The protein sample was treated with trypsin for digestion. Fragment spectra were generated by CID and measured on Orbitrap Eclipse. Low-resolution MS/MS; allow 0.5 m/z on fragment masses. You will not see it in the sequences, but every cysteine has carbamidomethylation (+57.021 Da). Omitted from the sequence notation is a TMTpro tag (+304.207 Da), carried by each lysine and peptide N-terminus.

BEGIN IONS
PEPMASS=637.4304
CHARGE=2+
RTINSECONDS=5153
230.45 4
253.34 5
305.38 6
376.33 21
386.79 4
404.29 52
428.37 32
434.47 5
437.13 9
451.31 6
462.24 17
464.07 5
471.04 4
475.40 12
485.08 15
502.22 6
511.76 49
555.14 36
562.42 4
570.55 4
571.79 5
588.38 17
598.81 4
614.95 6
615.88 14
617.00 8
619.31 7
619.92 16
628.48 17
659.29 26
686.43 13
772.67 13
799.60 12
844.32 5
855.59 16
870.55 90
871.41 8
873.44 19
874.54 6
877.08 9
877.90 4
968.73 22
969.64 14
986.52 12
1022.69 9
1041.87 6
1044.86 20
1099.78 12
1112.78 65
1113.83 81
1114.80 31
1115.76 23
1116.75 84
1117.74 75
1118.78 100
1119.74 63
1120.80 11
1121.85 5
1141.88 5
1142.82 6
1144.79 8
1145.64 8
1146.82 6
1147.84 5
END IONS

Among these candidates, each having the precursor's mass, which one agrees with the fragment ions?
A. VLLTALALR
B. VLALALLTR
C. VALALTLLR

Best fit: C
Matched b and y ions per candidate: 4 for A, 7 for B and 13 for C.

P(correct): 0.99
Identified fragments:
376.33 a1
404.29 b1
475.40 b2
502.22 y4
588.38 b3
628.48 prec-H2O^2
659.29 b4
686.43 y6
799.60 y7
855.59 b6-H2O
870.55 y8
871.41 y8 isotope
873.44 b6
874.54 b6 isotope
986.52 b7
1099.78 b8